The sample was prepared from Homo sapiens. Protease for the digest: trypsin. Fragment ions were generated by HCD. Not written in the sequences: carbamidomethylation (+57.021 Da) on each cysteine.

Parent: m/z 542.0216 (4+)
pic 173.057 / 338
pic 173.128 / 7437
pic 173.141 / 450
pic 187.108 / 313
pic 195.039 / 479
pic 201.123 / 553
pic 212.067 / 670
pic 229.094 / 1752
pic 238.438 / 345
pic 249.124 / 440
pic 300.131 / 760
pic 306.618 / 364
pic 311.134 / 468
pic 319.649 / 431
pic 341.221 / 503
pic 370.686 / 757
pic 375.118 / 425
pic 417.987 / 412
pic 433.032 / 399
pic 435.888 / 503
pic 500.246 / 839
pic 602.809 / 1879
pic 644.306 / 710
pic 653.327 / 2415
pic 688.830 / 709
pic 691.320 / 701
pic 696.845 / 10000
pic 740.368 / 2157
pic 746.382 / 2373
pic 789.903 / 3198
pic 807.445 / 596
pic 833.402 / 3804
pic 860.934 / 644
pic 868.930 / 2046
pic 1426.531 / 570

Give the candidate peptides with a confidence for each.
- SINNASSVSTSQRICCRPK [almost certain]

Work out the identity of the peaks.
833.402 (y6) | 602.809 (y9++ +SQR) | 653.327 (y10++ +T) | 435.888 (y10+++) | 696.845 (y11++ +S) | 746.382 (y12++ +V) | 789.903 (y13++ +S) | 868.930 (y15++ +AS) | 201.123 (b2 +SI) | 500.246 (b5 +NNA) | 173.128 (a2) | 187.108 (int. SV) | 229.094 (int. NN) | 300.131 (int. NNA)

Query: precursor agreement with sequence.
The calculated m/z equals 542.0192; accordingly, the error equals +4.4 ppm.

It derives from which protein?
Zinc finger protein 28 (ZNF28, P17035), residues 167 to 185 (other genes whose proteins hold it: 1).

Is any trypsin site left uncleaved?
Missed after R13; count 1.